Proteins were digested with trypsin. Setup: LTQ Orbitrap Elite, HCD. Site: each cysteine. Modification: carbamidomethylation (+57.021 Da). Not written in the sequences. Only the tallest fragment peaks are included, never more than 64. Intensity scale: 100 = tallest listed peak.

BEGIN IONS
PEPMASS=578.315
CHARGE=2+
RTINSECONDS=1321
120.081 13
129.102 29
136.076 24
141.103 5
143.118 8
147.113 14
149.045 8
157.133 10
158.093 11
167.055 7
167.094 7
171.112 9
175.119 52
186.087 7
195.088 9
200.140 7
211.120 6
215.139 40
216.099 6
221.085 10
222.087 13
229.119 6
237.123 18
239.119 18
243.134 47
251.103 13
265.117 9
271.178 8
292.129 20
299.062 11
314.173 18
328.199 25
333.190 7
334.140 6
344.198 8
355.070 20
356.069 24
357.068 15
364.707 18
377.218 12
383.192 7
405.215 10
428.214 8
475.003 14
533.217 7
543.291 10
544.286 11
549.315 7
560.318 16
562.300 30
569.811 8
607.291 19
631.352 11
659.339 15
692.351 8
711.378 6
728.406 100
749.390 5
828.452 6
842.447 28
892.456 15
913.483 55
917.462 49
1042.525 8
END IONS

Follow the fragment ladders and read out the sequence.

Precursor: m/z 578.315; charge: 2+; neutral mass: 1154.615 Da.

Stepping through the y ions from the C-terminus, beginning from water plus a proton (19.018):
y1 175.119: +156.101 = R
y3 333.190: +158.071 = a gap that may be A + S, or G + T (this step gives no order)
y5 560.318: +227.128 = a gap that may be A + R, or L/I + N, or Q + V (this step gives no order)
y6 631.352: +71.034 = A
y7 728.406: +97.054 = P
y8 842.447: +114.041 = N
y9 913.483: +71.036 = A
y10 1042.525: +129.042 = perhaps E
Interval from the last y ion to the full peptide (MH+): 113.10 = L/I

b-ion series, N-terminus onward, starting at 1.007 (a proton):
b2 243.134: +242.127 = a gap that may be E + L/I, or K + N (this step gives no order)
b3 314.173: +71.039 = A
b4 428.214: +114.041 = N

These singly charged ions give only part of the sequence: L[gap 129.042]ANPA[gap 227.128][gap 158.071]R. Read L as L or I.

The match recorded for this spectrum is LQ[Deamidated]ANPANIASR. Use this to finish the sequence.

The gap of 129.042 is Q[Deamidated], calculated 129.043.
The gap of 227.128 is NI, calculated 227.127.
The gap of 158.071 is AS, calculated 158.069.
Its calculated mass is 1154.604 Da, and the precursor gives 1154.615.

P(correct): 90%
Labelled peaks: 158.093 y1-NH3, 175.119 y1, 186.087 int. AN, 215.139 a2, 243.134 b2, 314.173 b3, 333.190 y3, 364.707 y7 2+, 428.214 b4, 543.291 y5-NH3, 560.318 y5, 631.352 y6, 711.378 y7-NH3, 728.406 y7, 842.447 y8, 913.483 y9, 1042.525 y10